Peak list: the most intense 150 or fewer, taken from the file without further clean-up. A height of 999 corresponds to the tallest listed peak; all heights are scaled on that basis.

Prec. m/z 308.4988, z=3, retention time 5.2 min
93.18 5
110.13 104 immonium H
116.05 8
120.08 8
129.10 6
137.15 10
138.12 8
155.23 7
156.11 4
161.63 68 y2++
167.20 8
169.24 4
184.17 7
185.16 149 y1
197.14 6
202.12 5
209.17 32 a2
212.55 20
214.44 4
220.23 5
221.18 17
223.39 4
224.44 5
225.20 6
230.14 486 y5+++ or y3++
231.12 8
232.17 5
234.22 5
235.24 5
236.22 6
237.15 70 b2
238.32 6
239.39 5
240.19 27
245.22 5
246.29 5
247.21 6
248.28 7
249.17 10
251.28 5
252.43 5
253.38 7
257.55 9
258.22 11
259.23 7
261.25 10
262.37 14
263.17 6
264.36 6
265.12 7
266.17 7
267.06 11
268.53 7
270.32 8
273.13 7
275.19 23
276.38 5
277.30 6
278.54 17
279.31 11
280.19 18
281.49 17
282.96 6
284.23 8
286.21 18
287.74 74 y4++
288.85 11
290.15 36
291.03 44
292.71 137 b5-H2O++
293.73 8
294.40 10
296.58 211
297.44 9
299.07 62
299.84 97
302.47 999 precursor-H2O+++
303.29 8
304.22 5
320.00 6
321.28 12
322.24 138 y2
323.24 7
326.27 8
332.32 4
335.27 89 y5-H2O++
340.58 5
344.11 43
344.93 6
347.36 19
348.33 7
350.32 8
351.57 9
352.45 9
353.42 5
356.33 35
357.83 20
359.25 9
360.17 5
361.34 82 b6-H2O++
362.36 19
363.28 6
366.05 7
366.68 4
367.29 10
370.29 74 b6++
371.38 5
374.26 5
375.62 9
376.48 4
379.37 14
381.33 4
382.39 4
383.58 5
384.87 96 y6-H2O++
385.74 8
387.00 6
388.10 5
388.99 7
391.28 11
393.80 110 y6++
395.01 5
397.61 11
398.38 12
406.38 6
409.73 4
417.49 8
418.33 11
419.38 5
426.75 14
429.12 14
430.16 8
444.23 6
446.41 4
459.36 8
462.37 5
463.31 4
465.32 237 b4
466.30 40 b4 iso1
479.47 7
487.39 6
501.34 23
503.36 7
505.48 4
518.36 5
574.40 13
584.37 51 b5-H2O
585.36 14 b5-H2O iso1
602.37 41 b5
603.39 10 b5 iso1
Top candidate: HVIDHHR[Label:13C(6)15N(4)] [very high, 99%]
Mods: a heavy SILAC label on R7
Elemental formula: C33[13C]6H60N12[15N]4O10
Monoisotopic mass: 922.4761 Da
Mass error: -1.7 ppm
Intensity explained: 67%
Bond coverage: 6 of 6
Protein match: Probable manganese-dependent inorganic pyrophosphatase (ppaC, P65752)
Residues: 93-99
Measured neutral mass: 922.475 Da
Residues whose order the peaks leave open: none

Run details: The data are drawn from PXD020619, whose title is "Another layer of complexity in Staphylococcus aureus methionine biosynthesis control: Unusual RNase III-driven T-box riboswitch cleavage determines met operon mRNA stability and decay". The sample originates from Staphylococcus aureus subsp. aureus str. Newman. The study examines how a T-box riboswitch and RNase III/RNase J-mediated RNA decay control the methionine biosynthesis operon metICFE-mdh in Staphylococcus aureus. For proteomics, bacteria grown in chemically defined medium without methionine were given methionine and sampled over time, both for label-free protein quantification and for protein half-life determination by a SILAC-style heavy/light arginine and lysine medium switch. Digestion protease: trypsin. These are CID spectra. MS2 resolution: low (0.5 m/z tolerance).